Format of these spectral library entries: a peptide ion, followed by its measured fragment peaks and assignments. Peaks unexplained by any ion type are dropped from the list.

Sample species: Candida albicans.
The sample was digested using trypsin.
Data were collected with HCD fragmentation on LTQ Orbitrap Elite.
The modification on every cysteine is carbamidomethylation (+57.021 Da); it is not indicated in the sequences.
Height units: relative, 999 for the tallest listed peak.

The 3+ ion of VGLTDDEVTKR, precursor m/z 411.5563
129.103 727 a2+
143.119 999 internal GL-CO
157.098 233 b2+
171.114 377 internal GL
175.120 581 y1+
189.088 122 internal TD-CO
217.083 191 internal TD
332.110 134 internal TDD
374.205 224 y6++
404.264 362 y3+
431.719 210 y7++
473.238 127 y8-H2O++
482.243 488 y8++
503.333 329 y4+
558.291 120 y10-H2O++
567.297 132 y10++
632.375 326 y5+
747.402 470 y6+
862.431 499 y7+
963.479 503 y8+
Probability: 0.99